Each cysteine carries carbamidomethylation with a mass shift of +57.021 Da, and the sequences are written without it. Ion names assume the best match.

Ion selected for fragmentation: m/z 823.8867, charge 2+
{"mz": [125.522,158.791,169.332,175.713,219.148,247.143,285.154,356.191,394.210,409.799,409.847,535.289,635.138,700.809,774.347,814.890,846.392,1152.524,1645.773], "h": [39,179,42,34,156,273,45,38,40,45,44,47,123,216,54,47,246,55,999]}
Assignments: 1152.524 (y10), 700.809 (y12 2+), 774.347 (y13 2+), 247.143 (b2), 394.210 (b3), 219.148 (a2), 814.890 (parent-H2O 2+)
Top hit: VFFTCNACGESVKK (good, 90%)
Chemical formula: C71H111N19O22S2
Theoretical neutral mass: 1645.7592 Da
Precursor mass error: -0.2 ppm
Cleavages seen: 4 of 13
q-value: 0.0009
Source protein: Cell growth-regulating nucleolar protein (LYAR, Q9NX58)
Position in protein: 2-15
Protein's organism: Homo sapiens
Neutral mass: 1645.759 Da
Residues whose order the peaks leave open: C5-K14

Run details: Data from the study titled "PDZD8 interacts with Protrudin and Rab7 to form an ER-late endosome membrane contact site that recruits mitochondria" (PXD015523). Derived from Homo sapiens. Experimental condition: strain: HCT116; material: cells; treatment: DSP crosslinking; extract: immunoprecipitation, on-bead tryptic digest. Digestion was done with trypsin. Measurements were performed with Q Exactive Plus as the instrument. Note that fragments of known charge are reported as if singly charged.